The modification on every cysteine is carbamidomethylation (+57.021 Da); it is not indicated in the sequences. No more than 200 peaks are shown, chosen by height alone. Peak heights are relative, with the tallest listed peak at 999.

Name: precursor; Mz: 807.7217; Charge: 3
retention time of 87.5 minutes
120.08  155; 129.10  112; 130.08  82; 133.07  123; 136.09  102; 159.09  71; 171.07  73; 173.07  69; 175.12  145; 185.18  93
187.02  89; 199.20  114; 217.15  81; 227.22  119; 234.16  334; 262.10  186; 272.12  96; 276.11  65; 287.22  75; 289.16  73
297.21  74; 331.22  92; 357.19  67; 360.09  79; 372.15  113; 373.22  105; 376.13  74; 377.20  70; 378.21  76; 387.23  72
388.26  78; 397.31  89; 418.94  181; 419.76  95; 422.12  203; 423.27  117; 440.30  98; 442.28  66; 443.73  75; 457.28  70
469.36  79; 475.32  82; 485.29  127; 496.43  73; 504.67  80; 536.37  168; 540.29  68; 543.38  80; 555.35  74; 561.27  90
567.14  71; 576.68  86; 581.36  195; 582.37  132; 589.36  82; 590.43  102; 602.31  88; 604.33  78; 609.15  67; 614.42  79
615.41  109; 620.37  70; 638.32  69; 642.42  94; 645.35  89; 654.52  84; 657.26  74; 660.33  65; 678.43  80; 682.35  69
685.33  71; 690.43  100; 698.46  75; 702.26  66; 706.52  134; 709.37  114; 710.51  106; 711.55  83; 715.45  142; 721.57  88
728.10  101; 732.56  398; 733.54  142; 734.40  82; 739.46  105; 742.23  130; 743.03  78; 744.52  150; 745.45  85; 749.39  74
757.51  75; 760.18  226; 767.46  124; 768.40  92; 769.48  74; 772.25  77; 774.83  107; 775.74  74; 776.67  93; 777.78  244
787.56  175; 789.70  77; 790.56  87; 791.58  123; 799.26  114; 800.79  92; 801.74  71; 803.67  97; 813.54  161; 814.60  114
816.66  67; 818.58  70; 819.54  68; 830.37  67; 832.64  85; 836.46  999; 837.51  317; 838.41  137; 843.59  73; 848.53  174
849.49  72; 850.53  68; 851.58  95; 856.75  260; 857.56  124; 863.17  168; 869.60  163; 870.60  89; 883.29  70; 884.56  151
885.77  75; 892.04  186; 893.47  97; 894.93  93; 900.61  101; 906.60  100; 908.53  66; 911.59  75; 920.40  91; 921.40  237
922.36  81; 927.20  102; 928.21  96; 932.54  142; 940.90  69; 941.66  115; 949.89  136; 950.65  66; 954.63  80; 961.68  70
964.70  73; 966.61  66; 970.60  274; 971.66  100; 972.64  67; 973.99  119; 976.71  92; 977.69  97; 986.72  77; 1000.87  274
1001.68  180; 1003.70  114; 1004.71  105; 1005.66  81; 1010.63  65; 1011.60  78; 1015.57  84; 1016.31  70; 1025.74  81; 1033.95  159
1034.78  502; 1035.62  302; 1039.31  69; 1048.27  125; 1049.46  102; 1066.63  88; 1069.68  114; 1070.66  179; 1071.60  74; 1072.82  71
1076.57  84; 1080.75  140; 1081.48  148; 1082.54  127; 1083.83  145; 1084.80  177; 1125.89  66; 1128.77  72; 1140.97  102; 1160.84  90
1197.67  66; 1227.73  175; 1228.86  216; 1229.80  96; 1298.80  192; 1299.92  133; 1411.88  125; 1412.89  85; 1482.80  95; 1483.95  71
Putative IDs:
1. NFCCGASAAALASAVTHPFDVVR, 0.99
Modified residues: only the fixed ones | Formula: C104H161N31O32S2 | Matched intensity: 26% | Bond coverage: 14 of 22 | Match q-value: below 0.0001 | Protein: Mitochondrial carrier superfamily protein (TGME49_293350, A0A125YWM7) | Protein's organism: Toxoplasma gondii | Precursor neutral mass: 2420.143 Da | Order taken from the database: N1-F2, C4-G5, S7-A8, S13-A14, P18-V22
Peak labels: 836.46 is b17-H2O++, 732.56 is y6+, 234.16 is a2+, 1000.87 is y20++, 970.60 is y8+, 856.75 is y17++, 777.78 is y15++, 921.40 is b9-H2O+, 422.12 is b3+, 1298.80 is y12+, 892.04 is y18++, 262.10 is b2+, 1227.73 is y11+, 869.60 is y7+, 120.08 is immonium F, 175.12 is y1+, 733.54 is y6+ M+1, 1080.75 is y21++, 706.52 is y13++, 1299.92 is y12+ M+1, 742.23 is y14++, 1411.88 is y13+, 1069.68 is y9+, 971.66 is y8+ M+1, 1482.80 is y14+, 870.60 is y7+ M+1, 1412.89 is y13+ M+1, 922.36 is b9-H2O+ M+1, 1483.95 is y14+ M+1, 1010.63 is b10+

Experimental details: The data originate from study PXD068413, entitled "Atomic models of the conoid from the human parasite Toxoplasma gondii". Biological source: Toxoplasma gondii. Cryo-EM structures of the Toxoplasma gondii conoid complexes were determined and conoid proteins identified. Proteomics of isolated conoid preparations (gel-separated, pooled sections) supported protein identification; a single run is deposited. The proteins were cleaved with trypsin. The instrument was Orbitrap Eclipse. The fragment scans are low resolution (about ±0.5 m/z).